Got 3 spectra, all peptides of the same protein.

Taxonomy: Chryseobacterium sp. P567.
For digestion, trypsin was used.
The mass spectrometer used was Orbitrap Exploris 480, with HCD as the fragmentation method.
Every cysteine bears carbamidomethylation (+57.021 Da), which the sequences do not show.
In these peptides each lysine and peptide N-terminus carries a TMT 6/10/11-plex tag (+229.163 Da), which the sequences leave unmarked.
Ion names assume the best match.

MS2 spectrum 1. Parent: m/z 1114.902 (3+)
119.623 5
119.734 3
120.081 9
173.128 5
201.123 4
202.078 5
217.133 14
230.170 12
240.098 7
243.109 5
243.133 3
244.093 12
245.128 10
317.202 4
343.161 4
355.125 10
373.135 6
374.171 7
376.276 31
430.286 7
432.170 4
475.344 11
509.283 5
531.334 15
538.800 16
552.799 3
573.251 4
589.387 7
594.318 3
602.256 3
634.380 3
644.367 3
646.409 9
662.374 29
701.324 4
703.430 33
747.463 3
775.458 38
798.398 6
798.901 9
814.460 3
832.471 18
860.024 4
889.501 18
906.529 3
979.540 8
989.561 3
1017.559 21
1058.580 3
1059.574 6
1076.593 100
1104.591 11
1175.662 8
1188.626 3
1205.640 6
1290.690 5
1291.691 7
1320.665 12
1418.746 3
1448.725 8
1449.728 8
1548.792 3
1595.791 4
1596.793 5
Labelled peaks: y1 376.276, y2 475.344, y3 589.387, y4 646.409, y5 703.430, y6 832.471, y7 979.540, y8 1076.593, y8(2+) 538.800, y9 1175.662, y10 1290.690, y11 1418.746, b1 317.202, b2 430.286, b3 531.334, b4 662.374, b5 775.458, b6 889.501, b7 1017.559, b8 1104.591, b9 1205.640, b10 1320.665, b11 1448.725, b12 1595.791, y6-H2O 814.460, y8-H2O 1058.580, y8-NH3 1059.574, b4-H2O 644.367, a4 634.380, a5 747.463, a7 989.561, SL-CO internal 173.128, SL internal 201.123, PF-CO internal 217.133, NQ internal 243.109, LE internal 243.133, DQ internal 244.093, PF internal 245.128, QDV internal 343.161, EQD-H2O internal 355.125, EQD internal 373.135, PFE internal 374.171, QSTD internal 432.170, PFEGGN internal 602.256, imm. F 120.081, intact tag 230.170, y10 M+1 1291.691, b11 M+1 1449.728, b12 M+1 1596.793
Possible sequences:
  SLTMINQSTDQFSLEQDVPFEGGNVK (confident)

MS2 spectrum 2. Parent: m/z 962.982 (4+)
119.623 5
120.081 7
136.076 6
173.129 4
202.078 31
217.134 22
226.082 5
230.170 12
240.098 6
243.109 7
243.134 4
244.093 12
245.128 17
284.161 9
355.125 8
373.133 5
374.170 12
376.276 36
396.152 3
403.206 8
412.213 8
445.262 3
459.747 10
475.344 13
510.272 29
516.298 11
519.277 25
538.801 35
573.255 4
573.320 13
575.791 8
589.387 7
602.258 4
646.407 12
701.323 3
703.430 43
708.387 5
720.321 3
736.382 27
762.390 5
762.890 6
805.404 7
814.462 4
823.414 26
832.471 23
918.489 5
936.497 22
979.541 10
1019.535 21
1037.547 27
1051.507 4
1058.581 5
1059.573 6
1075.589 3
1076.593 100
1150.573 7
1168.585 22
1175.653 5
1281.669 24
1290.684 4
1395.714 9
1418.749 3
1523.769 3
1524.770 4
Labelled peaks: y1 376.276, y2 475.344, y3 589.387, y4 646.407, y5 703.430, y6 832.471, y7 979.541, y8 1076.593, y8(2+) 538.801, y9 1175.653, y10 1290.684, y11 1418.749, b2 445.262, b3 516.298, b4 573.320, b5 736.382, b6 823.414, b7 936.497, b8 1037.547, b9 1168.585, b10 1281.669, b11 1395.714, b12 1523.769, y6-H2O 814.462, y8-H2O 1058.581, y8-NH3 1059.573, b6-H2O 805.404, b7-H2O 918.489, b8-H2O 1019.535, b9-H2O 1150.573, a5 708.387, PF-CO internal 217.134, NQ internal 243.109, LE internal 243.134, DQ internal 244.093, PF internal 245.128, EQD-H2O internal 355.125, EQD internal 373.133, PFE internal 374.170, PFEGGN internal 602.258, imm. F 120.081, imm. Y 136.076, intact tag 230.170, b12 M+1 1524.770
Possible sequences:
  NTAGYSLTMINQSTDQFSLEQDVPFEGGNVK (confident)

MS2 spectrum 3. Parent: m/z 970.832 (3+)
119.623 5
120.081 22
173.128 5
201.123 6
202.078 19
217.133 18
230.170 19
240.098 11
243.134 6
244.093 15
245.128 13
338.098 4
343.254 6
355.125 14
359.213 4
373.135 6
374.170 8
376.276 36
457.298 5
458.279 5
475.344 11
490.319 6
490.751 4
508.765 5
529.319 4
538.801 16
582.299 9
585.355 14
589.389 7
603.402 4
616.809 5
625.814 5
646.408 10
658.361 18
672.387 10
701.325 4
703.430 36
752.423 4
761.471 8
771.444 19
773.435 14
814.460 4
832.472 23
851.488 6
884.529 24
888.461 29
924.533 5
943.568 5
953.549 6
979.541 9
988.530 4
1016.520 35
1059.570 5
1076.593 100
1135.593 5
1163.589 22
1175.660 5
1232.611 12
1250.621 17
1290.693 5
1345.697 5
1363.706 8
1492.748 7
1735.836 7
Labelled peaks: y1 376.276, y2 475.344, y3 589.389, y4 646.408, y5 703.430, y6 832.472, y7 979.541, y8 1076.593, y8(2+) 538.801, y9 1175.660, y10 1290.693, b1 343.254, b2 457.298, b3 585.355, b4 672.387, b5 773.435, b6 888.461, b7 1016.520, b8 1163.589, b9 1250.621, b10 1363.706, b11 1492.748, b13 1735.836, y6-H2O 814.460, y8-NH3 1059.570, b9-H2O 1232.611, b10-H2O 1345.697, a7 988.530, a8 1135.593, SL-CO internal 173.128, SL internal 201.123, PF-CO internal 217.133, LE internal 243.134, DQ internal 244.093, PF internal 245.128, EQD-H2O internal 355.125, EQD internal 373.135, PFE internal 374.170, imm. F 120.081, intact tag 230.170
Possible sequences:
  INQSTDQFSLEQDVPFEGGNVK (confident)

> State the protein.
Uncharacterized protein (EU348_16825, A0A411DQW5, Chryseobacterium indologenes).

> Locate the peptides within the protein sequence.
NTAGYSLTMINQSTDQFSLEQDVPFEGGNVK (122-152), SLTMINQSTDQFSLEQDVPFEGGNVK (127-152), INQSTDQFSLEQDVPFEGGNVK (131-152).

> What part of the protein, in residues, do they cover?
Of 163 residues, they cover 31 (19%).